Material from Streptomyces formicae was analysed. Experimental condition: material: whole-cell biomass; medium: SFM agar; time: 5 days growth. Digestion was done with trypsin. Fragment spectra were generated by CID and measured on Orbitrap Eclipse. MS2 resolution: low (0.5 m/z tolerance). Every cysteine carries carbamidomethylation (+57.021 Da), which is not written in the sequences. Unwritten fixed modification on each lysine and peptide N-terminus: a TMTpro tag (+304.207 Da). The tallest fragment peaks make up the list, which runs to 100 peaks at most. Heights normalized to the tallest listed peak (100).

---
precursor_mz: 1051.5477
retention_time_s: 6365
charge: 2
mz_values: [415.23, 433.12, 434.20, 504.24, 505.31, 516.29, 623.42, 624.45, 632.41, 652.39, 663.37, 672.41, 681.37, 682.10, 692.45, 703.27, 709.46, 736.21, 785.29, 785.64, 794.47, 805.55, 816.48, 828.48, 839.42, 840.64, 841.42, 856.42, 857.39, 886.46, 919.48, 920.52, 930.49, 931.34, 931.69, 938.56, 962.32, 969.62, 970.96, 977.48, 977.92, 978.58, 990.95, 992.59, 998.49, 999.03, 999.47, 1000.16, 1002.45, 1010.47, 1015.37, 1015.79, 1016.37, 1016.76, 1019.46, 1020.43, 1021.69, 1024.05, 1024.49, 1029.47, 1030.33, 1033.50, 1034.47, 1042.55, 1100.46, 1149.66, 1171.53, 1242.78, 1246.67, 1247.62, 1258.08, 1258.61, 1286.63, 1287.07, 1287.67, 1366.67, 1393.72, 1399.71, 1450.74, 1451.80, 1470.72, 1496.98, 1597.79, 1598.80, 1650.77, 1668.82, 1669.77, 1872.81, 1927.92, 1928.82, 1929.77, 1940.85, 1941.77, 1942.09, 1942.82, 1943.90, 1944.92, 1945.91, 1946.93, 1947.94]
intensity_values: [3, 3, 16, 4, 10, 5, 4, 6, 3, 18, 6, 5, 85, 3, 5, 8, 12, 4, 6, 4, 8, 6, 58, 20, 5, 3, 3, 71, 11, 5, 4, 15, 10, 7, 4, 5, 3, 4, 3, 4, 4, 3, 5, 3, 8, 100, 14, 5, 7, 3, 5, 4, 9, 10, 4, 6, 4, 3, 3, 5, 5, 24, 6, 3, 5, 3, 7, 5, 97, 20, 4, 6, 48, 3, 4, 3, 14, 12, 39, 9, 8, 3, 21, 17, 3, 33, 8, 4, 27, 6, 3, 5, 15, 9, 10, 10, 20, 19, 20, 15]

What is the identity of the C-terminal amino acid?
Arginine (R).

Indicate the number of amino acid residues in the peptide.
The peptide has 16 residues.

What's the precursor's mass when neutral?
A neutral mass of 2101.081 Da follows from (m/z − 1.00728) × 2.

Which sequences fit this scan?
EAFGFPFADIAQTLDR (prob. 0.99)

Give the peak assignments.
1246.67: y11, 681.37: a4, 856.42: b5, 816.48: y7, 1286.63: b9, 1450.74: y13, 1668.82: y15, 1927.92: b15, 1597.79: y14, 828.48: a5, 1247.62: y11+i, 652.39: b3, 434.20: b1, 1393.72: y12, 709.46: b4, 1399.71: b10, 857.39: b5+i, 505.31: b2, 1451.80: y13+i, 703.27: y6, 1470.72: b11, 1669.77: y15+i, 1002.45: y9, 1171.53: b8, 1258.61: a9, 624.45: a3, 1928.82: b15+i, 1100.46: b7, 839.42: b5-NH3, 504.24: y4, 1650.77: y15-H2O, 632.41: y5, 1149.66: y10, 1042.55: precursor-H2O(2+)